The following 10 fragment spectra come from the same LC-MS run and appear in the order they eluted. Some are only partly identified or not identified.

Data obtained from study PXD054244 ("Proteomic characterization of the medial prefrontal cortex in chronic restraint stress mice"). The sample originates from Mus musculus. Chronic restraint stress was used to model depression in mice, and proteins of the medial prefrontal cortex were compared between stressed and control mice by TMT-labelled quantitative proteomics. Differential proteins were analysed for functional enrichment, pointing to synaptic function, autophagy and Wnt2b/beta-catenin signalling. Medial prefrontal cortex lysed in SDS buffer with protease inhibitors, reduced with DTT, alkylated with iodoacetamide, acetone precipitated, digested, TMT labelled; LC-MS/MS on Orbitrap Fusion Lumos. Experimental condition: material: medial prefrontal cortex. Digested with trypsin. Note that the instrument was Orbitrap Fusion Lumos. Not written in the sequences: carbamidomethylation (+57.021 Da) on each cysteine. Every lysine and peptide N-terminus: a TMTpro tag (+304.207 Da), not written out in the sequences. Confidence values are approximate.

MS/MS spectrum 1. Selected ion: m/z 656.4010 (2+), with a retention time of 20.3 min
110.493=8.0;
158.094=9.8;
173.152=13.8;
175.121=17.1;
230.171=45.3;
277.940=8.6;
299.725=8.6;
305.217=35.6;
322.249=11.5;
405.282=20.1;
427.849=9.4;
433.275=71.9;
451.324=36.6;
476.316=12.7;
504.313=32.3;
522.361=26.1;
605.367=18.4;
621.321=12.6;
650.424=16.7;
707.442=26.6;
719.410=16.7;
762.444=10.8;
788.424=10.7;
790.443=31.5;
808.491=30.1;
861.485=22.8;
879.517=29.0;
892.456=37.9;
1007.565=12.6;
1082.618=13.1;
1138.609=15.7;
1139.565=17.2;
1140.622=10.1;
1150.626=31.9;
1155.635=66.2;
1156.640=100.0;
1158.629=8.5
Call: QATGGAAK (secure)
Molecular formula: C44[13C]14H100N12[15N]4O17 | Monoisotopic mass: 1310.7803 Da | Protein's organism: Mus musculus
Annotation: 305.217: tag ion, 405.282: a1, 433.275: b1, 451.324: y1, 476.316: a2, 504.313: b2, 522.361: y2, 605.367: b3, 650.424: y4, 707.442: y5, 719.410: b5, 762.444: a6, 790.443: b6, 808.491: y6, 861.485: b7, 879.517: y7

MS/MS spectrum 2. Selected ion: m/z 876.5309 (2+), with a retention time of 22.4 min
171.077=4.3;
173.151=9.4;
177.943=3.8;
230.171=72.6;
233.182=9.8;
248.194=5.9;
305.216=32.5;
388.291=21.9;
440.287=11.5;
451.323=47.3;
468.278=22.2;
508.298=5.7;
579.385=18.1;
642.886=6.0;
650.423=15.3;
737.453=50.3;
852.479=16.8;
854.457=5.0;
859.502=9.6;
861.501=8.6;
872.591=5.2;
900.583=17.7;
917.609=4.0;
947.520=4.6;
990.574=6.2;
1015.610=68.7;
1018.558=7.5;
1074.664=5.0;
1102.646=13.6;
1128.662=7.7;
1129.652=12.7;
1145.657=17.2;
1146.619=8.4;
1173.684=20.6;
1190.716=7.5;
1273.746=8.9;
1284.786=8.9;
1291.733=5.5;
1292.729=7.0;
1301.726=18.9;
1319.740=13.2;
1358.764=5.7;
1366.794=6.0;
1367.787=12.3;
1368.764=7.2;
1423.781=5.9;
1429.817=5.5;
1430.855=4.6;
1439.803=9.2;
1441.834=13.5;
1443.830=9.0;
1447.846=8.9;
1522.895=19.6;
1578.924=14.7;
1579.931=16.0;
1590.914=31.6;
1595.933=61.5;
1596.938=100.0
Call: YKDSAQK (secure)
Molecular formula: C60[13C]21H133N13[15N]6O22 | Monoisotopic mass: 1751.0399 Da | Protein's organism: Mus musculus
Annotation: 305.216: tag ion, 440.287: a1, 451.323: y1, 468.278: b1, 579.385: y2, 642.886: y6++, 650.423: y3, 737.453: y4, 852.479: y5, 872.591: a2, 900.583: b2, 1015.610: b3, 1102.646: b4, 1173.684: b5, 1273.746: a6, 1284.786: y6, 1301.726: b6

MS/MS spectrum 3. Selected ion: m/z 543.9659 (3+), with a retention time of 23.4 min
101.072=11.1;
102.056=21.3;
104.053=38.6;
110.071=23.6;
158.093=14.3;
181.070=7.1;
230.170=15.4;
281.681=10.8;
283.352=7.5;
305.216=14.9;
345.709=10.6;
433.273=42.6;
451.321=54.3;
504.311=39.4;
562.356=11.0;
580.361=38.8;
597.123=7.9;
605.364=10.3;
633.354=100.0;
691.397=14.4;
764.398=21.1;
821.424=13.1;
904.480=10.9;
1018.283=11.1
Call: QAEMGTQEK (secure)
Molecular formula: C56[13C]14H118N14[15N]4O23S | Monoisotopic mass: 1628.8689 Da
Annotation: 101.072: imm. Q, 102.056: imm. E, 104.053: imm. M, 281.681: y2-H2O++, 305.216: tag ion, 345.709: y3-H2O++, 433.273: b1, 451.321: y1, 504.311: b2, 562.356: y2-H2O, 580.361: y2, 605.364: a3, 633.354: b3, 691.397: y3-NH3, 764.398: b4, 821.424: b5

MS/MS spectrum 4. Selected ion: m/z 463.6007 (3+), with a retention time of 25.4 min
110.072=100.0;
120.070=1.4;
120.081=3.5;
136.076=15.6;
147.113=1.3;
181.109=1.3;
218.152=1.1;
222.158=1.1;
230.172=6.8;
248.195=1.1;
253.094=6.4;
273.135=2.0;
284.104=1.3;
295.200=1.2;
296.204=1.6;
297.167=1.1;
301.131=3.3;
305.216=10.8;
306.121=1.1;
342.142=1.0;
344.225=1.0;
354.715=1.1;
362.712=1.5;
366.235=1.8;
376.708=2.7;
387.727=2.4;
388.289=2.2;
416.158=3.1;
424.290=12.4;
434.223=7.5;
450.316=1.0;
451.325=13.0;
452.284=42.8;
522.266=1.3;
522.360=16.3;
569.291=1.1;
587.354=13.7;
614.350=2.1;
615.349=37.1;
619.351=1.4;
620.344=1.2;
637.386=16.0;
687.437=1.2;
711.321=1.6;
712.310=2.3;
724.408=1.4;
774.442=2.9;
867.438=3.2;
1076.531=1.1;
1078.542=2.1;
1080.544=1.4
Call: TTSSADAK (probable)
Molecular formula: C46[13C]14H103N11[15N]4O21 | Monoisotopic mass: 1387.7804 Da | Protein's organism: Mus musculus
Annotation: 305.216: tag ion, 354.715: y4++, 451.325: y1, 522.360: y2, 637.386: y3, 867.438: b6

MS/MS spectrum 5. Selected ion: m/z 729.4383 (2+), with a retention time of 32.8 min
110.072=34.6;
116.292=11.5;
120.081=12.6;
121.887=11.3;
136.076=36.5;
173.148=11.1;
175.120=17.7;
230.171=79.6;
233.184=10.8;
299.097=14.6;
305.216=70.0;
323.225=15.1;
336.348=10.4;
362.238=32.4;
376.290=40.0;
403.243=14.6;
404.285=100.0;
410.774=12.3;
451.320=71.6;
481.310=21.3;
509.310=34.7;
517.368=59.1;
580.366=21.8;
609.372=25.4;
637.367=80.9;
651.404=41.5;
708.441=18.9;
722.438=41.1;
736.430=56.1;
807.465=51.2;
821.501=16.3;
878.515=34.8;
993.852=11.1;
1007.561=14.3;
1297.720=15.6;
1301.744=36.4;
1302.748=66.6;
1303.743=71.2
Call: GFQVAAEK (secure)
Molecular formula: C54[13C]14H110N12[15N]4O18 | Monoisotopic mass: 1456.8535 Da | Protein's organism: Mus musculus
Annotation: 120.081: imm. F, 305.216: tag ion, 362.238: b1, 451.320: y1, 481.310: a2, 509.310: b2, 580.366: y2, 609.372: a3, 637.367: b3, 651.404: y3, 708.441: a4, 722.438: y4, 736.430: b4, 807.465: b5, 821.501: y5, 878.515: b6, 1007.561: b7

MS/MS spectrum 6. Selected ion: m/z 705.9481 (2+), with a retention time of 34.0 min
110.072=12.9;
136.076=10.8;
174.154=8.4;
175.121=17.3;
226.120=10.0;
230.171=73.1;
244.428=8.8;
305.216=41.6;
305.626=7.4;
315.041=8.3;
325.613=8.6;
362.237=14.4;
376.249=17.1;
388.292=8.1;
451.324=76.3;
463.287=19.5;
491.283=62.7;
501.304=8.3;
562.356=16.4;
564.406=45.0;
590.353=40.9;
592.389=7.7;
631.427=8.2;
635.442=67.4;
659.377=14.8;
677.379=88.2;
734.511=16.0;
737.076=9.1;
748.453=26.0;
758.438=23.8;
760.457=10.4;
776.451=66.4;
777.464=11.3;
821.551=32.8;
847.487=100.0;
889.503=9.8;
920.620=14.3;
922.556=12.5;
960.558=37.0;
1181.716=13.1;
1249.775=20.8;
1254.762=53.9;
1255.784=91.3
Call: GEVSVALK (secure)
Molecular formula: C51[13C]14H113N11[15N]4O18 | Monoisotopic mass: 1409.8739 Da | Protein's organism: Mus musculus
Annotation: 305.216: tag ion, 362.237: b1, 451.324: y1, 463.287: a2, 491.283: b2, 562.356: a3, 564.406: y2, 590.353: b3, 635.442: y3, 659.377: b4-H2O, 677.379: b4, 734.511: y4, 748.453: a5, 758.438: b5-H2O, 776.451: b5, 821.551: y5, 847.487: b6, 920.620: y6, 960.558: b7

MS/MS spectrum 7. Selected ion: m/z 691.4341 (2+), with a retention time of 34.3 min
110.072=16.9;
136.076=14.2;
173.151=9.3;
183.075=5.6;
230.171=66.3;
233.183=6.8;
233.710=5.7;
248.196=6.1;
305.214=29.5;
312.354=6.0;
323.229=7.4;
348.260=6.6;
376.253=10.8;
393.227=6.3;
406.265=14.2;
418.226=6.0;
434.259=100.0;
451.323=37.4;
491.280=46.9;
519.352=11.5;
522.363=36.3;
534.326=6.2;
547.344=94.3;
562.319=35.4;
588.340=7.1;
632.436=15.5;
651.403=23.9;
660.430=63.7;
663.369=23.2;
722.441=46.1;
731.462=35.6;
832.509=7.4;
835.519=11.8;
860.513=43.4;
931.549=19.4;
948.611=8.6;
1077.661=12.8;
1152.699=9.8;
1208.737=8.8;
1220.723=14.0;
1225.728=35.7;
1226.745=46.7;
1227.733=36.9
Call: ELLAEAK (uncertain); else ELIAEAK (uncertain)
Annotation (first sequence): 305.214: tag ion, 406.265: a1, 434.259: b1, 451.323: y1, 519.352: a2, 522.363: y2, 547.344: b2, 632.436: a3, 651.403: y3, 660.430: b3, 722.441: y4, 731.462: b4, 832.509: a5, 835.519: y5, 860.513: b5, 931.549: b6, 948.611: y6

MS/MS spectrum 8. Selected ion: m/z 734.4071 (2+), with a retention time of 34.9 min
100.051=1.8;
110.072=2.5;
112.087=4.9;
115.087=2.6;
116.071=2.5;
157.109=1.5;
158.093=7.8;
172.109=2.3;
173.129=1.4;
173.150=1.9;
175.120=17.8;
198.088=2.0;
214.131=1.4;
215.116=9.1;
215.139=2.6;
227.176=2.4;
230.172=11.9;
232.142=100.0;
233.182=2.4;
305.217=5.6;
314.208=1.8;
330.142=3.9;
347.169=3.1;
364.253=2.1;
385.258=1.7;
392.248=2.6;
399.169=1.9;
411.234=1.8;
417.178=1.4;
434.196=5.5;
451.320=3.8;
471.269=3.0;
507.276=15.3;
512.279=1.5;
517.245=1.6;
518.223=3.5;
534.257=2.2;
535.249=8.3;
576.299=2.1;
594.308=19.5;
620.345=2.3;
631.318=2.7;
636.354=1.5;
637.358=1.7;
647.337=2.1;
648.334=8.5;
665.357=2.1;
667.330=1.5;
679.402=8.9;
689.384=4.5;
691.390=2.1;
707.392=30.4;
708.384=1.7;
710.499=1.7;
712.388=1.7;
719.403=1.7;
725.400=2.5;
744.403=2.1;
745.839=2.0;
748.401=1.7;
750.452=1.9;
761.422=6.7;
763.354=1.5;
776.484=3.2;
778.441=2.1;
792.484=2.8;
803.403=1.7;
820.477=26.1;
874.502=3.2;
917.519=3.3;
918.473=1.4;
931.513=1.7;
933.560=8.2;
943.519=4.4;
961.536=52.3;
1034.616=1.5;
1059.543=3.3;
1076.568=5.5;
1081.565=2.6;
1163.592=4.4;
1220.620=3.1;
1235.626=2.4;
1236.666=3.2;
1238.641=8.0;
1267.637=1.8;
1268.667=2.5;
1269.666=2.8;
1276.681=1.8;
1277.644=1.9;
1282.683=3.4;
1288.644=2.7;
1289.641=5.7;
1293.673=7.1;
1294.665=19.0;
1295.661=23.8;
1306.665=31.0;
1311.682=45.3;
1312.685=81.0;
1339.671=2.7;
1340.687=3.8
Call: SDSILLTSDGR (secure)
Molecular formula: C55[13C]7H107N15[15N]2O23 | Monoisotopic mass: 1466.7901 Da | Protein's organism: Mus musculus
Annotation: 112.087: imm. R-NH3, 157.109: y1-H2O, 158.093: y1-NH3, 175.120: y1, 214.131: y2-H2O, 215.116: y2-NH3, 215.139: internal LT, 227.176: internal IL, 232.142: y2, 305.217: tag ion, 314.208: internal SIL, 330.142: y3-NH3, 347.169: y3, 364.253: a1, 392.248: b1, 417.178: y4-NH3, 434.196: y4, 507.276: b2, 518.223: y5-NH3, 535.249: y5, 576.299: b3-H2O, 594.308: b3, 648.334: y6, 679.402: a4, 689.384: b4-H2O, 707.392: b4, 725.400: parent-H2O++, 761.422: y7, 792.484: a5, 820.477: b5, 874.502: y8, 933.560: b6, 943.519: y9-H2O, 961.536: y9, 1034.616: b7, 1059.543: y10-NH3, 1076.568: y10, 1236.666: b9

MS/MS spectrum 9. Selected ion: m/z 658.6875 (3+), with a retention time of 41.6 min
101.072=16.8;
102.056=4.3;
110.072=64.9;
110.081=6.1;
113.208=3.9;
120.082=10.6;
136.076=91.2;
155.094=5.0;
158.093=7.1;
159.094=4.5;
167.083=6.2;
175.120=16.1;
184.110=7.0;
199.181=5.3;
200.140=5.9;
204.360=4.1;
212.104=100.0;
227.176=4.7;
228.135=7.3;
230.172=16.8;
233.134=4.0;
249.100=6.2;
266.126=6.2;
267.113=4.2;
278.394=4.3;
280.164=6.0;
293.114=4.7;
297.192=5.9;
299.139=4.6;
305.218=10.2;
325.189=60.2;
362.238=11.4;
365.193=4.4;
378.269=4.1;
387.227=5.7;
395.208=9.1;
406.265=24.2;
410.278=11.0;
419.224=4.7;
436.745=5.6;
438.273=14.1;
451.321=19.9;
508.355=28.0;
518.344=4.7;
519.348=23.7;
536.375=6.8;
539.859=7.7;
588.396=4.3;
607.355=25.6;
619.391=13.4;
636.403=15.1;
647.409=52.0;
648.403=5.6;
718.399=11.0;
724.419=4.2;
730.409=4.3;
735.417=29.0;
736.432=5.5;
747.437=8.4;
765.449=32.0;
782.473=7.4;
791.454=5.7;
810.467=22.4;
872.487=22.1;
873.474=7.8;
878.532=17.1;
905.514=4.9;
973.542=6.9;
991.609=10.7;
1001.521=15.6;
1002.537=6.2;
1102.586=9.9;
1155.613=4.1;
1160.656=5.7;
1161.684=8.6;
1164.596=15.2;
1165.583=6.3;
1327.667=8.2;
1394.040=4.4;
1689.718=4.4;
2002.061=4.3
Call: TLQYYEHQVIGYR (secure)
Molecular formula: C85[13C]7H137N21[15N]2O25 | Monoisotopic mass: 1973.0332 Da | Protein's organism: Mus musculus
Annotation: 101.072: imm. Q, 102.056: imm. E, 110.072: imm. H, 136.076: imm. Y, 158.093: y1-NH3, 175.120: y1, 200.140: internal QV-CO, 228.135: internal QV, 249.100: internal EH-H2O, 266.126: internal HQ, 267.113: internal EH, 293.114: internal YE, 305.218: tag ion, 365.193: internal HQV, 378.269: a1, 395.208: y3, 406.265: b1, 436.745: y7++, 519.348: b2, 607.355: y5, 647.409: b3, 718.399: y6-NH3, 735.417: y6, 782.473: a4, 810.467: b4, 872.487: y7, 973.542: b5, 1001.521: y8, 1102.586: b6, 1164.596: y9, 1327.667: y10

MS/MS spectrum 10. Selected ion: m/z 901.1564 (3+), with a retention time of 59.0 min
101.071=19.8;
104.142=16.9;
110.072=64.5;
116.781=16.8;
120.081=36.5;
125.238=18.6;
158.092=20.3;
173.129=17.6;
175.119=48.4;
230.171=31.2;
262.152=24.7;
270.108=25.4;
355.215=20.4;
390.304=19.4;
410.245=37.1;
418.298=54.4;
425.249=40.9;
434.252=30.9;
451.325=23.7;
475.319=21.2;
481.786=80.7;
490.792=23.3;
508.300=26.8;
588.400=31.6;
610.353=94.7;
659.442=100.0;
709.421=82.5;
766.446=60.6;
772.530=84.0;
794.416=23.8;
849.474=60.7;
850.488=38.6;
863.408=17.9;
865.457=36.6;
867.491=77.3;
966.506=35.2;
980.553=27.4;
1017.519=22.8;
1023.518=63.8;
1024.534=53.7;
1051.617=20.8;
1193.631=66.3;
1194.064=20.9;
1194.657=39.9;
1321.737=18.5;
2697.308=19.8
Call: SFAVGTLAESIQGLGTASAQFVSR (secure)
Molecular formula: C113[13C]7H194N30[15N]2O38 | Monoisotopic mass: 2700.4407 Da | Protein's organism: Mus musculus
Annotation: 101.071: imm. Q, 120.081: imm. F, 158.092: y1-NH3, 175.119: y1, 262.152: y2, 610.353: b3, 709.421: b4, 766.446: b5, 794.416: y7, 849.474: b6-H2O, 865.457: y8, 867.491: b6, 966.506: y9, 1023.518: y10, 1051.617: b8, 1193.631: y12